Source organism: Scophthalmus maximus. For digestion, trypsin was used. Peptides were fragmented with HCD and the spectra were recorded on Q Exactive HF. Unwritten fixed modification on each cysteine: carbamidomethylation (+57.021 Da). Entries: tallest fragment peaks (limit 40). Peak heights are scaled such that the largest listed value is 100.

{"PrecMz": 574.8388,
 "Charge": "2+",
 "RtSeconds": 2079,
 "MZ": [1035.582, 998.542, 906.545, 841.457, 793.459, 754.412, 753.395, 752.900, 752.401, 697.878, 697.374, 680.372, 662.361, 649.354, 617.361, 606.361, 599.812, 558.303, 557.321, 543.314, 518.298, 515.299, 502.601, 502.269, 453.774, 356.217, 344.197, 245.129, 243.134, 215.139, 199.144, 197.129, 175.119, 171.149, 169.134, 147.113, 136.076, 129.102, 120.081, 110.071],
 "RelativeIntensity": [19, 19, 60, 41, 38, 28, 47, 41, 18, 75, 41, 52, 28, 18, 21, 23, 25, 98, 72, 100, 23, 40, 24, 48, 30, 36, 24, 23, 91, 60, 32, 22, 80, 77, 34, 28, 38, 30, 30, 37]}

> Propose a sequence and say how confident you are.
LELLHPLGEK
Match confidence: confident, 99%
Also possible: n/a

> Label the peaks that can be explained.
110.071 = immonium H, 129.102 = y1-H2O, 147.113 = y1, 215.139 = a2, 243.134 = b2, 356.217 = b3, 453.774 = y8++, 518.298 = y9++, 543.314 = y5, 606.361 = b5, 662.361 = y6-H2O, 680.372 = y6, 793.459 = y7, 906.545 = y8, 1035.582 = y9

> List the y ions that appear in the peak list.
y1, y5, y6, y7, y8 and y9.